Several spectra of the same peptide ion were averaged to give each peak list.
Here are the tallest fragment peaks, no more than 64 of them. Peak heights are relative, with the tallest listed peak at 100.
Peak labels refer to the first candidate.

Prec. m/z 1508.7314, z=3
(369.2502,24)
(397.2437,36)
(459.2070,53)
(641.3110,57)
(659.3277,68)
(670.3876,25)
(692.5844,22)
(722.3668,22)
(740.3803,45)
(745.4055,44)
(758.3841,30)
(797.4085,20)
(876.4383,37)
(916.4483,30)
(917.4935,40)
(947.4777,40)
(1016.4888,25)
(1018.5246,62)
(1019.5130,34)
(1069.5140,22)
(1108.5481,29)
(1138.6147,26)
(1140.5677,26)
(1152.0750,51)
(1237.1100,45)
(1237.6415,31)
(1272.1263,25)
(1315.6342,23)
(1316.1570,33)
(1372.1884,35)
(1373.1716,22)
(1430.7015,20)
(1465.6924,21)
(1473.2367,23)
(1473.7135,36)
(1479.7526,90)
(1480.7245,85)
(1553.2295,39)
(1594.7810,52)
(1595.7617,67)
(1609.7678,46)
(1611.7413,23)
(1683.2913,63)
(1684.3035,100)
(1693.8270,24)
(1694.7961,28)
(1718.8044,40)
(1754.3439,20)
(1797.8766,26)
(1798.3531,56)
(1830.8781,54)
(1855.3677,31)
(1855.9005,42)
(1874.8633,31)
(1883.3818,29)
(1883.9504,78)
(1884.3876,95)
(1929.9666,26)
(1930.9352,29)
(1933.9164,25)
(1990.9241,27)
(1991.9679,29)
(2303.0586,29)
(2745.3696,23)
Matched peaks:
y6: 745.4055
y7 +M: 876.4383
y8 +A: 947.4777
y9 +A: 1018.5246
y14: 1479.7526
y14++: 740.3803
y15 +D: 1594.7810
y16 +V: 1693.8270
y17 +H: 1830.8781
y18 +V: 1929.9666
y25++: 1272.1263
y26++ +S: 1315.6342
y27++ +L: 1372.1884
y29++ +SD: 1473.2367
y30++ +C(+57.02): 1553.2295
y31++ +L: 1609.7678
y32++ +F: 1683.2913
y33++ +A: 1718.8044
y34++ +A: 1754.3439
y35++ +S: 1797.8766
y36++ +N(+0.98): 1855.3677
y39++ +DVG: 1990.9241
b6: 659.3277
b7 +V: 758.3841
b29++: 1465.6924
y37-H2O++: 1874.8633
b4-H2O: 397.2437
b6-H2O: 641.3110
b8-H2O: 797.4085
internal TIED: 459.2070
y9 iso1: 1019.5130
y26++ iso1: 1316.1570
y15 iso1: 1595.7617
y35++ iso1: 1798.3531
Shortlist: {"TVTIEDVGN(+0.98)SAAFLC(+57.02)SDLSAGISGEVVHVDGGFSIAAMNELELK": "99%"}
Share of listed intensity explained: 55%

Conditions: This one is from Escherichia coli. Dissociation method: HCD.